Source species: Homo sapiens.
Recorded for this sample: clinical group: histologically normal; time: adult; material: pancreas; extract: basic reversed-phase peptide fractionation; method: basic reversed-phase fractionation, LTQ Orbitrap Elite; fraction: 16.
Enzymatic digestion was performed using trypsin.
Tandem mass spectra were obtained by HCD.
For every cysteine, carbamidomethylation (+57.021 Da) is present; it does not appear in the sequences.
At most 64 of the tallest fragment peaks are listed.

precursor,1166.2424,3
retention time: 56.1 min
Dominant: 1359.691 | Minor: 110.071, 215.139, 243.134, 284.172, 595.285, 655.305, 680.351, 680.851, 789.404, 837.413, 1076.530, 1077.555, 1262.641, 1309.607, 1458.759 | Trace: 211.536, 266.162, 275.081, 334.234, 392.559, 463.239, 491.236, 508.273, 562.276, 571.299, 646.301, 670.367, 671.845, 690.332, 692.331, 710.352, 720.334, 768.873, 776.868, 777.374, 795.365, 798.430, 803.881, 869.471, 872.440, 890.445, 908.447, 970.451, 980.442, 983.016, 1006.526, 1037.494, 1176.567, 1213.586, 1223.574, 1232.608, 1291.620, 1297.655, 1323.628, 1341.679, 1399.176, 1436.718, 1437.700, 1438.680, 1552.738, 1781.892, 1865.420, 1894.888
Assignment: IEPSSSHVAEGQTLDLNCVVPGQAHAQVTWHK with an M+1 precursor [0.80] / IEPSSSHVAEGQ[Deamidated]TLDLNCVVPGQAHAQVTWHK [0.10]
Precursor neutral mass: 3495.705 Da (M+1 peak)
Explained peaks (best match):
284.17  y2 +HK
571.30  y4 +TW
670.37  y5 +V
798.43  y6 +Q
869.47  y7 +A
1006.53  y8 +H
1077.56  y9 +A
1262.64  y11 +GQ
1359.69  y12 +P
680.35  y12(2+)
1458.76  y13 +V
243.13  b2 +IE
837.41  b8
908.45  b9 +A
1037.49  b10 +E
1323.63  b13 +GQT
1436.72  b14 +L
266.16  y2-H2O
1341.68  y12-H2O
671.85  y12-NH3(2+)
720.33  b7-H2O
890.45  b9-H2O
710.35  b14-NH3(2+)
215.14  a2
275.08  NC internal
491.24  PGQAH internal
562.28  PGQAHA internal
595.29  PSSSHV internal
110.07  imm. H
680.85  y12(2+) 13C